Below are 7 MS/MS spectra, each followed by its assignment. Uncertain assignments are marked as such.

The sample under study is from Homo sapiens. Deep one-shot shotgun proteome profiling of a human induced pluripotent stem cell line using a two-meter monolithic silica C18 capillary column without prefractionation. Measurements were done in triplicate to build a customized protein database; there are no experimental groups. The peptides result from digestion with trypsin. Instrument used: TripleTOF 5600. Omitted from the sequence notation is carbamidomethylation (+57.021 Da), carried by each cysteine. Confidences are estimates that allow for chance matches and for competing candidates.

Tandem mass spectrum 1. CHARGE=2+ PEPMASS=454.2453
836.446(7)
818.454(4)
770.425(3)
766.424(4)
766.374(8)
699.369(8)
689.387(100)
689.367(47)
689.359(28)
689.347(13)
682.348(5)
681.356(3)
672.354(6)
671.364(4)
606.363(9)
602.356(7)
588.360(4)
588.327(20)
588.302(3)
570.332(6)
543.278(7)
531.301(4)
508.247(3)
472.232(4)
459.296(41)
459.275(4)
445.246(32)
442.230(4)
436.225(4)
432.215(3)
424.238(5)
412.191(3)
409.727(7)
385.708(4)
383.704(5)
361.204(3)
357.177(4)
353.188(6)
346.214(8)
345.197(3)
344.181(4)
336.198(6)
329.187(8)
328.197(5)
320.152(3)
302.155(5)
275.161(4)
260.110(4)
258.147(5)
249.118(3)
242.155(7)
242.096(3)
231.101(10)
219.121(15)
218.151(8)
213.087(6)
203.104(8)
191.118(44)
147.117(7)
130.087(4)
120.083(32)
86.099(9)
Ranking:
- AFTELQAK - near certain, 99%
Explained peaks:
836.446(7) (?)
818.454(4) (y_7-H2O)
770.425(3) (?)
766.424(4) (?)
766.374(8) (?)
699.369(8) (?)
689.387(100) (y_6)
689.367(47) (?)
689.359(28) (?)
689.347(13) (?)
682.348(5) (?)
681.356(3) (?)
672.354(6) (y_6-NH3)
671.364(4) (?)
606.363(9) (?)
602.356(7) (?)
588.360(4) (?)
588.327(20) (?)
588.302(3) (?)
570.332(6) (y_5-H2O)
543.278(7) (?)
531.301(4) (?)
508.247(3) (?)
472.232(4) (?)
459.296(41) (y_4)
459.275(4) (?)
445.246(32) (prec-H2O++)
442.230(4) (internal ELQA)
436.225(4) (?)
432.215(3) (?)
424.238(5) (?)
412.191(3) (?)
409.727(7) (y_7-H2O++)
385.708(4) (?)
383.704(5) (?)
361.204(3) (?)
357.177(4) (?)
353.188(6) (?)
346.214(8) (y_3)
345.197(3) (y_6++)
344.181(4) (internal TEL)
336.198(6) (?)
329.187(8) (y_3-NH3)
328.197(5) (?)
320.152(3) (?)
302.155(5) (b_3-H2O)
275.161(4) (?)
260.110(4) (?)
258.147(5) (?)
249.118(3) (?)
242.155(7) (?)
242.096(3) (?)
231.101(10) (internal TE)
219.121(15) (?)
218.151(8) (y_2)
213.087(6) (internal TE-H2O)
203.104(8) (internal TE-CO)
191.118(44) (a_2)
147.117(7) (?)
130.087(4) (y_1-NH3)
120.083(32) (F immonium)
86.099(9) (L/I immonium)

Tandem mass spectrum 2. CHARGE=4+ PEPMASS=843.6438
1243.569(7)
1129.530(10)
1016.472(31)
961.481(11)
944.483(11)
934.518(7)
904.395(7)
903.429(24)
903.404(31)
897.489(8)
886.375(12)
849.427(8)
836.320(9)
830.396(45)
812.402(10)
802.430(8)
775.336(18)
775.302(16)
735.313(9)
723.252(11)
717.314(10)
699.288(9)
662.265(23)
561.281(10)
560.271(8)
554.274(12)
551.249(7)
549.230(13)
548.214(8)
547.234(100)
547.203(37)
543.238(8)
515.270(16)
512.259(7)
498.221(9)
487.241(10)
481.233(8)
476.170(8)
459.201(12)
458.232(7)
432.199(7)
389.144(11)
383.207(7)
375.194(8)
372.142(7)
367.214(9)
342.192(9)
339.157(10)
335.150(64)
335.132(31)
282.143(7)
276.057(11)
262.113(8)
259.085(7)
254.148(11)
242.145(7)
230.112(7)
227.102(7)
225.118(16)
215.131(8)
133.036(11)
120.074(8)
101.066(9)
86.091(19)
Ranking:
- ELGFSSNLLCSSCDLLGQFNLLQLDPDCR - very likely, 90%
Explained peaks:
1243.569(7) (?)
1129.530(10) (?)
1016.472(31) (y_8)
961.481(11) (b_9)
944.483(11) (b_9-NH3)
934.518(7) (?)
904.395(7) (?)
903.429(24) (?)
903.404(31) (y_7)
897.489(8) (?)
886.375(12) (y_7-NH3)
849.427(8) (?)
836.320(9) (?)
830.396(45) (b_8-H2O)
812.402(10) (?)
802.430(8) (?)
775.336(18) (y_6)
775.302(16) (?)
735.313(9) (?)
723.252(11) (?)
717.314(10) (b_7-H2O)
699.288(9) (?)
662.265(23) (y_5)
561.281(10) (?)
560.271(8) (?)
554.274(12) (?)
551.249(7) (?)
549.230(13) (?)
548.214(8) (?)
547.234(100) (y_4)
547.203(37) (?)
543.238(8) (?)
515.270(16) (?)
512.259(7) (?)
498.221(9) (?)
487.241(10) (?)
481.233(8) (?)
476.170(8) (?)
459.201(12) (?)
458.232(7) (?)
432.199(7) (?)
389.144(11) (?)
383.207(7) (?)
375.194(8) (?)
372.142(7) (?)
367.214(9) (?)
342.192(9) (?)
339.157(10) (?)
335.150(64) (y_2)
335.132(31) (?)
282.143(7) (b_3-H2O)
276.057(11) (?)
262.113(8) (?)
259.085(7) (?)
254.148(11) (?)
242.145(7) (?)
230.112(7) (?)
227.102(7) (?)
225.118(16) (?)
215.131(8) (?)
133.036(11) (?)
120.074(8) (?)
101.066(9) (?)
86.091(19) (?)

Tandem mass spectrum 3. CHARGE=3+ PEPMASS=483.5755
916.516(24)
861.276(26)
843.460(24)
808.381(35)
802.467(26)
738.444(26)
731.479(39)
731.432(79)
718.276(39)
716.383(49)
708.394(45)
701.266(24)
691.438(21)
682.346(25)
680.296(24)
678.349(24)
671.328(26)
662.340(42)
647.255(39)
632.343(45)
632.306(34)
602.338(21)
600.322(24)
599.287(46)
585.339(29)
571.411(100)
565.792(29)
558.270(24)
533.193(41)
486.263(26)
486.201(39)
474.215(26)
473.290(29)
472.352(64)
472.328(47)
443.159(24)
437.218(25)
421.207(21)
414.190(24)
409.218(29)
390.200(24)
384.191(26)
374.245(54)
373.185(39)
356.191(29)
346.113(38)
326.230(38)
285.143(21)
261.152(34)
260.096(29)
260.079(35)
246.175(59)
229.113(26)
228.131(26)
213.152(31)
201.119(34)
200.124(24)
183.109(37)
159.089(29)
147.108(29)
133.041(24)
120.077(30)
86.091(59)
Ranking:
- SGDICNACVLLVK - very likely, 90%
Explained peaks:
916.516(24) (y_8)
861.276(26) (b_8-NH3)
843.460(24) (?)
808.381(35) (?)
802.467(26) (y_7)
738.444(26) (?)
731.479(39) (?)
731.432(79) (y_6)
718.276(39) (b_7)
716.383(49) (?)
708.394(45) (?)
701.266(24) (b_7-NH3)
691.438(21) (?)
682.346(25) (?)
680.296(24) (?)
678.349(24) (?)
671.328(26) (?)
662.340(42) (?)
647.255(39) (b_6)
632.343(45) (?)
632.306(34) (?)
602.338(21) (?)
600.322(24) (?)
599.287(46) (?)
585.339(29) (?)
571.411(100) (y_5)
565.792(29) (?)
558.270(24) (?)
533.193(41) (b_5)
486.263(26) (?)
486.201(39) (?)
474.215(26) (?)
473.290(29) (?)
472.352(64) (y_4)
472.328(47) (?)
443.159(24) (?)
437.218(25) (?)
421.207(21) (?)
414.190(24) (?)
409.218(29) (?)
390.200(24) (?)
384.191(26) (?)
374.245(54) (?)
373.185(39) (?)
356.191(29) (?)
346.113(38) (?)
326.230(38) (?)
285.143(21) (?)
261.152(34) (?)
260.096(29) (?)
260.079(35) (?)
246.175(59) (y_2)
229.113(26) (?)
228.131(26) (?)
213.152(31) (?)
201.119(34) (?)
200.124(24) (?)
183.109(37) (?)
159.089(29) (?)
147.108(29) (?)
133.041(24) (C(cam) immonium)
120.077(30) (?)
86.091(59) (?)

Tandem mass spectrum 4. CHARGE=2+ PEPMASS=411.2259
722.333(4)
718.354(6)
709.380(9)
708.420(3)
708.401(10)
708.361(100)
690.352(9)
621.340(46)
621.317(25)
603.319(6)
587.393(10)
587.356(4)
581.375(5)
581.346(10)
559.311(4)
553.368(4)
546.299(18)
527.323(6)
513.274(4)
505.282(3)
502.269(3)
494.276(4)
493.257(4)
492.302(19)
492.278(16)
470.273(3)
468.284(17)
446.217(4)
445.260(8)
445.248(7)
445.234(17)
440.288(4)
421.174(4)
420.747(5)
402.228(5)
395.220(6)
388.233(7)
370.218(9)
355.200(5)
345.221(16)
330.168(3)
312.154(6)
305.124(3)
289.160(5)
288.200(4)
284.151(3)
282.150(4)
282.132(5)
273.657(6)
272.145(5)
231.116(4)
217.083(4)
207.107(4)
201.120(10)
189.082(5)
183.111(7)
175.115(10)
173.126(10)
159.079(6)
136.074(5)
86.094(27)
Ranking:
- LSEFGIR - near certain, 99%
Explained peaks:
722.333(4) (?)
718.354(6) (?)
709.380(9) (?)
708.420(3) (?)
708.401(10) (?)
708.361(100) (y_6)
690.352(9) (y_6-H2O)
621.340(46) (y_5)
621.317(25) (?)
603.319(6) (y_5-H2O)
587.393(10) (?)
587.356(4) (?)
581.375(5) (?)
581.346(10) (?)
559.311(4) (?)
553.368(4) (?)
546.299(18) (?)
527.323(6) (?)
513.274(4) (?)
505.282(3) (?)
502.269(3) (?)
494.276(4) (?)
493.257(4) (?)
492.302(19) (y_4)
492.278(16) (?)
470.273(3) (?)
468.284(17) (?)
446.217(4) (?)
445.260(8) (?)
445.248(7) (?)
445.234(17) (?)
440.288(4) (?)
421.174(4) (?)
420.747(5) (?)
402.228(5) (prec-H2O++)
395.220(6) (?)
388.233(7) (?)
370.218(9) (?)
355.200(5) (?)
345.221(16) (y_3)
330.168(3) (b_3)
312.154(6) (b_3-H2O)
305.124(3) (?)
289.160(5) (?)
288.200(4) (y_2)
284.151(3) (?)
282.150(4) (?)
282.132(5) (?)
273.657(6) (?)
272.145(5) (?)
231.116(4) (?)
217.083(4) (?)
207.107(4) (?)
201.120(10) (b_2)
189.082(5) (?)
183.111(7) (b_2-H2O)
175.115(10) (y_1)
173.126(10) (a_2)
159.079(6) (?)
136.074(5) (?)
86.094(27) (L/I immonium)

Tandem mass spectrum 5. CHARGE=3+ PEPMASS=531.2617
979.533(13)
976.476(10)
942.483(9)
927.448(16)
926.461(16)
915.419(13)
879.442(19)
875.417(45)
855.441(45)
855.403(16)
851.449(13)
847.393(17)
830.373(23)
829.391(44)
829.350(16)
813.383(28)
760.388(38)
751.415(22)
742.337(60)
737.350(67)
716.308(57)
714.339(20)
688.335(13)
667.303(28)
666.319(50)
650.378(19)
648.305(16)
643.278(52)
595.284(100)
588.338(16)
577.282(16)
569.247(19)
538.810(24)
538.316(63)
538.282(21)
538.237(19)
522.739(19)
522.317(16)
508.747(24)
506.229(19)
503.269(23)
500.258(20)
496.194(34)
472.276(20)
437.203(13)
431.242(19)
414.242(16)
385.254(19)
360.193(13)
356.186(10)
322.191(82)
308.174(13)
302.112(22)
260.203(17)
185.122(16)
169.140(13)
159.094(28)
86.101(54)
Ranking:
- GTFEHAVLAAGTDFR - very likely, 90%
Explained peaks:
979.533(13) (?)
976.476(10) (?)
942.483(9) (?)
927.448(16) (?)
926.461(16) (b_9)
915.419(13) (?)
879.442(19) (?)
875.417(45) (?)
855.441(45) (b_8)
855.403(16) (?)
851.449(13) (?)
847.393(17) (?)
830.373(23) (?)
829.391(44) (?)
829.350(16) (?)
813.383(28) (?)
760.388(38) (?)
751.415(22) (?)
742.337(60) (?)
737.350(67) (y_7)
716.308(57) (?)
714.339(20) (?)
688.335(13) (?)
667.303(28) (?)
666.319(50) (y_6)
650.378(19) (?)
648.305(16) (y_6-H2O)
643.278(52) (b_6)
595.284(100) (y_5)
588.338(16) (?)
577.282(16) (y_5-H2O)
569.247(19) (?)
538.810(24) (?)
538.316(63) (?)
538.282(21) (?)
538.237(19) (?)
522.739(19) (?)
522.317(16) (?)
508.747(24) (?)
506.229(19) (?)
503.269(23) (?)
500.258(20) (?)
496.194(34) (?)
472.276(20) (?)
437.203(13) (?)
431.242(19) (?)
414.242(16) (?)
385.254(19) (?)
360.193(13) (?)
356.186(10) (?)
322.191(82) (y_2)
308.174(13) (?)
302.112(22) (?)
260.203(17) (?)
185.122(16) (?)
169.140(13) (?)
159.094(28) (?)
86.101(54) (?)

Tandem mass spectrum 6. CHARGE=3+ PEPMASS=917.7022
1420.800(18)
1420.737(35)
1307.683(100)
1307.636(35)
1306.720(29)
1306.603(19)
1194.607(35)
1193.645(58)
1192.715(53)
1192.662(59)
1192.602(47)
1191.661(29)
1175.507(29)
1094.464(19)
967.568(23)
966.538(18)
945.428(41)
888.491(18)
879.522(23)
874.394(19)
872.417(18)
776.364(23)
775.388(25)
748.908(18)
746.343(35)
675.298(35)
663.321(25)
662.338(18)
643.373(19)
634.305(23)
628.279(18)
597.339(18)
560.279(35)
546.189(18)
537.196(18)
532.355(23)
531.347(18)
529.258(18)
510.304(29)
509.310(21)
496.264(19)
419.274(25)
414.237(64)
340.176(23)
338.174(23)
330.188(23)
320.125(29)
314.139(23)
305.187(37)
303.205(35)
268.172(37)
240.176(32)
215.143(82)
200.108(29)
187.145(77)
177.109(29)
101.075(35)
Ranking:
- [Acetyl]-SGFDDPGIFYSDSFGGDAQADEGQAR - toss-up, 60%
Explained peaks:
1420.800(18) (?)
1420.737(35) (?)
1307.683(100) (?)
1307.636(35) (?)
1306.720(29) (?)
1306.603(19) (?)
1194.607(35) (?)
1193.645(58) (?)
1192.715(53) (?)
1192.662(59) (?)
1192.602(47) (?)
1191.661(29) (?)
1175.507(29) (?)
1094.464(19) (y_21++)
967.568(23) (?)
966.538(18) (?)
945.428(41) (y_9)
888.491(18) (?)
879.522(23) (?)
874.394(19) (y_8)
872.417(18) (?)
776.364(23) (?)
775.388(25) (?)
748.908(18) (?)
746.343(35) (y_7)
675.298(35) (y_6)
663.321(25) (?)
662.338(18) (?)
643.373(19) (?)
634.305(23) (?)
628.279(18) (?)
597.339(18) (?)
560.279(35) (y_5)
546.189(18) (b_5-H2O)
537.196(18) (?)
532.355(23) (?)
531.347(18) (?)
529.258(18) (?)
510.304(29) (?)
509.310(21) (?)
496.264(19) (?)
419.274(25) (?)
414.237(64) (?)
340.176(23) (?)
338.174(23) (?)
330.188(23) (?)
320.125(29) (?)
314.139(23) (?)
305.187(37) (?)
303.205(35) (?)
268.172(37) (?)
240.176(32) (?)
215.143(82) (?)
200.108(29) (?)
187.145(77) (?)
177.109(29) (?)
101.075(35) (?)

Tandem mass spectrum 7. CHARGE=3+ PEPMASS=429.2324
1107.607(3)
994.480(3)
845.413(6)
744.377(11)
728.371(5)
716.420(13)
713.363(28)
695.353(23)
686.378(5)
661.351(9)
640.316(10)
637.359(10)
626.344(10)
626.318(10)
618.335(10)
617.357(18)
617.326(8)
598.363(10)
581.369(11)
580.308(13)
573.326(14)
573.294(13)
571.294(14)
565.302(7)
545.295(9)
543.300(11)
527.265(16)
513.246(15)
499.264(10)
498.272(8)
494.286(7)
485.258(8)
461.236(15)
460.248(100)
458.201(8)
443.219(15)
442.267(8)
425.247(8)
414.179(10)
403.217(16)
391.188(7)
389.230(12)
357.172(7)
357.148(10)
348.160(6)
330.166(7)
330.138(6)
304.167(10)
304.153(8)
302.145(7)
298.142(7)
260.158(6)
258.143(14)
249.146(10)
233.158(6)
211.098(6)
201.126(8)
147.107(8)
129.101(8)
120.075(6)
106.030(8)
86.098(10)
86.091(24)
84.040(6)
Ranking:
- VPCVGLSIGVER - very likely, 95%
Explained peaks:
1107.607(3) (?)
994.480(3) (?)
845.413(6) (?)
744.377(11) (?)
728.371(5) (?)
716.420(13) (?)
713.363(28) (b_7)
695.353(23) (b_7-H2O)
686.378(5) (?)
661.351(9) (?)
640.316(10) (?)
637.359(10) (?)
626.344(10) (b_6)
626.318(10) (?)
618.335(10) (?)
617.357(18) (?)
617.326(8) (?)
598.363(10) (?)
581.369(11) (?)
580.308(13) (?)
573.326(14) (y_5)
573.294(13) (?)
571.294(14) (?)
565.302(7) (?)
545.295(9) (y_10++)
543.300(11) (?)
527.265(16) (internal PCVGL)
513.246(15) (b_5)
499.264(10) (?)
498.272(8) (?)
494.286(7) (?)
485.258(8) (?)
461.236(15) (?)
460.248(100) (y_4)
458.201(8) (?)
443.219(15) (y_4-NH3)
442.267(8) (?)
425.247(8) (?)
414.179(10) (internal PCVG)
403.217(16) (?)
391.188(7) (?)
389.230(12) (?)
357.172(7) (?)
357.148(10) (?)
348.160(6) (?)
330.166(7) (?)
330.138(6) (?)
304.167(10) (y_2)
304.153(8) (?)
302.145(7) (?)
298.142(7) (?)
260.158(6) (?)
258.143(14) (internal GLS)
249.146(10) (?)
233.158(6) (?)
211.098(6) (?)
201.126(8) (?)
147.107(8) (?)
129.101(8) (?)
120.075(6) (?)
106.030(8) (?)
86.098(10) (L/I immonium)
86.091(24) (?)
84.040(6) (?)